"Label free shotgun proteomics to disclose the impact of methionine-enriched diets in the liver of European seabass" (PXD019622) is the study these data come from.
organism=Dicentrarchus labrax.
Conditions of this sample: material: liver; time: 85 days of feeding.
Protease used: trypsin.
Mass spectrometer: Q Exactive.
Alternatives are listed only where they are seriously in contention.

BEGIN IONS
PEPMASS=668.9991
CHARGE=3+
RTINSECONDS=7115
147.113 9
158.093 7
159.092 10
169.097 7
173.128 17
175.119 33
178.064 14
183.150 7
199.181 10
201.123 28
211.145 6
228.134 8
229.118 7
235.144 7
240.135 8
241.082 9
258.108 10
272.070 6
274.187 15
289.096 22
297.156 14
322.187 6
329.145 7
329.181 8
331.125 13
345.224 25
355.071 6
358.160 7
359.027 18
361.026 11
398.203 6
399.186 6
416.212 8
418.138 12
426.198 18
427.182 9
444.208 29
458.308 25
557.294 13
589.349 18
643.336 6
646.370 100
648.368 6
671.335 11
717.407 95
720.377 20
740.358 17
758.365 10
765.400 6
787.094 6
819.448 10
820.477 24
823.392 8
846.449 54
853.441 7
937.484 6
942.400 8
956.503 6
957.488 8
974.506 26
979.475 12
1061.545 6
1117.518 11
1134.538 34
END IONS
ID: ISGADINSIC[Carbamidomethyl]QEAGMLAVR (99%)
Monoisotopic mass: 2003.9768 Da; Mass error: -0.7 ppm; Intensity explained: 72%; Neutral mass: 2003.975 Da; Residues the ladder does not order: I1-S2, G3-A4
Ion assignments: [(646.370, "y6"), (717.407, "y7"), (846.449, "y8"), (1134.538, "y10"), (175.119, "y1"), (444.208, "b5"), (201.123, "b2"), (974.506, "y9"), (345.224, "y3"), (458.308, "y4"), (289.096, "internal C[Carbamidomethyl]Q"), (589.349, "y5"), (426.198, "b5-H2O"), (740.358, "b8-H2O"), (173.128, "a2"), (274.187, "y2"), (557.294, "b6"), (331.125, "internal SGAD"), (418.138, "internal C[Carbamidomethyl]QE"), (1117.518, "y10-NH3"), (671.335, "b7"), (258.108, "internal QE"), (758.365, "b8"), (416.212, "a5"), (957.488, "y9-NH3"), (240.135, "b3-H2O"), (228.134, "internal IN"), (329.181, "b4"), (853.441, "b9-H2O"), (158.093, "y1-NH3"), (229.118, "internal DI"), (329.145, "internal QEA"), (956.503, "y9-H2O"), (643.336, "a7")]